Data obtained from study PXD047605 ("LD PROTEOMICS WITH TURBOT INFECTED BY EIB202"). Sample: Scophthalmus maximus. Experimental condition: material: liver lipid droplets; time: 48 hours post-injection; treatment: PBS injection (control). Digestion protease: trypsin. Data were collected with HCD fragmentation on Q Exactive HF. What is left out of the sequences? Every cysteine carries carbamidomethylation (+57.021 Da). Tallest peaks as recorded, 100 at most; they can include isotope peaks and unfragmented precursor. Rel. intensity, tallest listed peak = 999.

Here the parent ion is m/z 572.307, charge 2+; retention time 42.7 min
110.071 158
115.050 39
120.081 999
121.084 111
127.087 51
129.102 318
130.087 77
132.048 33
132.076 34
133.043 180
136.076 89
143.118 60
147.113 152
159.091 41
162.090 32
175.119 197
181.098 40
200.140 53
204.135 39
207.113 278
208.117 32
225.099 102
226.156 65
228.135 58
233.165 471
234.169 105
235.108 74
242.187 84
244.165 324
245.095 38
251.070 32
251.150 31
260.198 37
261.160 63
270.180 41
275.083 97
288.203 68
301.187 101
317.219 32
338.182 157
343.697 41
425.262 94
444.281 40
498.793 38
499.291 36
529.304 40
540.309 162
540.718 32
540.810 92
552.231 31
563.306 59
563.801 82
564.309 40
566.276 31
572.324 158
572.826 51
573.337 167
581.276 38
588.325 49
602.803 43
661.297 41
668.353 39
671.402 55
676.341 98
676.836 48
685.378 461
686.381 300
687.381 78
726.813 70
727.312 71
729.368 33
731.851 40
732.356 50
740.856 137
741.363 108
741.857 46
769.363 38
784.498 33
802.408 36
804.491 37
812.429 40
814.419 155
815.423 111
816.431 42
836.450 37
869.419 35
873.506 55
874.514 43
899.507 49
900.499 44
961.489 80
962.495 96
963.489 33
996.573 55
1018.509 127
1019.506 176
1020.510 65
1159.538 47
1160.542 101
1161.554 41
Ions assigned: 147.113 is y1 +K; 244.165 is y2 +P; 444.281 is y4 +SL; 671.402 is y6 +NI; 784.498 is y7 +L; 899.507 is y8 +D; 996.573 is y9 +P; 498.793 is y9^2; 245.095 is b2 +M[Oxidation]P; 129.102 is y1-H2O; 130.087 is y1-NH3; 226.156 is y2-H2O; 270.180 is y5-H2O^2; 181.098 is b2-CH4SO; 769.363 is b7-H2O; 836.450 is b8-CH4SO; 540.309 is precursor-CH4SO^2; 563.306 is precursor-H2O^2; 563.801 is precursor-NH3^2; 499.291 is y9^2 isotope; 540.810 is precursor-CH4SO^2 isotope
Top candidate: M[Oxidation]PDLNISLPK
Estimated probability: 45%
Alternatives: M[Oxidation]PDINISLPK, probability 45%
Neutral mass: 1142.599 Da